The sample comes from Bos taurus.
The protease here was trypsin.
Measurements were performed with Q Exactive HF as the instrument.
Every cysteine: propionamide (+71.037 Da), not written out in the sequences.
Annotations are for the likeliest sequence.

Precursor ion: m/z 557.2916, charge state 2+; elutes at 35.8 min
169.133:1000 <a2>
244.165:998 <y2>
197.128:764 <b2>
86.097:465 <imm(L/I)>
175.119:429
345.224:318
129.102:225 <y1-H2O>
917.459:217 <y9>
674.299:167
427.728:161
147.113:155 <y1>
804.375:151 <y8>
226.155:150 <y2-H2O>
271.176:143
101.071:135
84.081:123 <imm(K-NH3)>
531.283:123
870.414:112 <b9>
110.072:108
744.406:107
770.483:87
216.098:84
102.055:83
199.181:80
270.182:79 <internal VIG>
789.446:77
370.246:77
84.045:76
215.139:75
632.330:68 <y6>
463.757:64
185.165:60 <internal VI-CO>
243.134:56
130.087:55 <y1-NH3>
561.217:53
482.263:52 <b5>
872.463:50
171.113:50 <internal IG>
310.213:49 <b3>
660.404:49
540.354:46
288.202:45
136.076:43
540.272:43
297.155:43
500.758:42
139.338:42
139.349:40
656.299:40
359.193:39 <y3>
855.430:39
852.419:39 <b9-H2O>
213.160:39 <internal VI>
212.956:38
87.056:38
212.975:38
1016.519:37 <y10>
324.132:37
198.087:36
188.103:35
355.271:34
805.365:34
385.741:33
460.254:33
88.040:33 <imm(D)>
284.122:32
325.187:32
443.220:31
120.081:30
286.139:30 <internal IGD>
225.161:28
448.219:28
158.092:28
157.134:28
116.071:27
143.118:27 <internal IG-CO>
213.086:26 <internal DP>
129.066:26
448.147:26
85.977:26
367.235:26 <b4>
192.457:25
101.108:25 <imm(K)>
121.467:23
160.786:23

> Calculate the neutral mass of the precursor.
Evaluating 2 × (m/z − 1.00728) gives 1112.569 Da.

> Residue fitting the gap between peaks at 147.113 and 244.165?
Difference 97.052, in line with proline (P) (residue mass 97.053).

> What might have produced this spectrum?
PVIGDSSVDPK [99%]

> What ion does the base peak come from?
m/z 169.133: a2, the first 2 residues (PV), charge 1+, minus CO.

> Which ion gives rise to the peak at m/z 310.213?
m/z: 310.213 | Ion: b3 | Description: the first 3 residues (PVI), charge 1+

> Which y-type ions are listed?
y1, y2, y3, y6, y8, y9 and y10.

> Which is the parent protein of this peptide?
2-oxoadipate dehydrogenase complex component E1 (DHTKD1, A0A3Q1M6S6), residues 791 to 801.